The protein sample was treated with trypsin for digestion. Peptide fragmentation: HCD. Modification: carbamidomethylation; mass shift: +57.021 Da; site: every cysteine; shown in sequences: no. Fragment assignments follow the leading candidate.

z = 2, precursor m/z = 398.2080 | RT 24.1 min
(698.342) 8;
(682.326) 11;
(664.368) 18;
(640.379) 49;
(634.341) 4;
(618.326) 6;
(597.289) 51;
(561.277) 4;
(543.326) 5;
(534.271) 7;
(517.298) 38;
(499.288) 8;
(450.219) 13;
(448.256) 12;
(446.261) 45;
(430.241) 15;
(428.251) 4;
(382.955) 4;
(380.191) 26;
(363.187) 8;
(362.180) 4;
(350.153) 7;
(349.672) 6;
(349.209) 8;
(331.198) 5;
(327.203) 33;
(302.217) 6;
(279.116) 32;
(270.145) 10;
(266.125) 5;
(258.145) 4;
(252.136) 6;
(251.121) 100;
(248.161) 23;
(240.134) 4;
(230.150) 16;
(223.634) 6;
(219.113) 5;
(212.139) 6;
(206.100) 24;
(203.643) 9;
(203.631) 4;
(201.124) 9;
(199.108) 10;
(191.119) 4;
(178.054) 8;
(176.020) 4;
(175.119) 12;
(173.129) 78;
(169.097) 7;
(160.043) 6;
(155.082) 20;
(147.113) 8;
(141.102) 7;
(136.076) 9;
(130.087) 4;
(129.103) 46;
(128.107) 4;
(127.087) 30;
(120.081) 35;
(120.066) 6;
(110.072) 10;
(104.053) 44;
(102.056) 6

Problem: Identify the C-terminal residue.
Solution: It is threonine (T).

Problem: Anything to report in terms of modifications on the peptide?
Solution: No, nothing to report.

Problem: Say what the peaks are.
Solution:
y1 +T	120.066
y2 +K	248.161
y3 +T	349.209
y4 +P	446.261
y4++	223.634
y5 +A	517.298
y6 +F	664.368
b2 +MF	279.116
b3 +A	350.153
y1-H2O	102.056
y2-H2O	230.150
y3-H2O	331.198
y4-H2O	428.251
y5-H2O	499.288
a2	251.121
APT-H2O internal	252.136
APT internal	270.145
PTK internal	327.203
Imm-M	104.053
Imm-F	120.081

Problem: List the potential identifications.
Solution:
#1 MFAPTKT	99%

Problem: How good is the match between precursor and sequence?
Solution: Calculation gives m/z 398.2071, hence an error of +2.2 ppm.

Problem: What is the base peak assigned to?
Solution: The m/z 251.121 peak is a2, meaning the first 2 residues (MF), charge 1+, minus CO.

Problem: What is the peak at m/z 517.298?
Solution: m/z 517.298 is assigned as y5, that is, the last 5 residues (APTKT), charge 1+.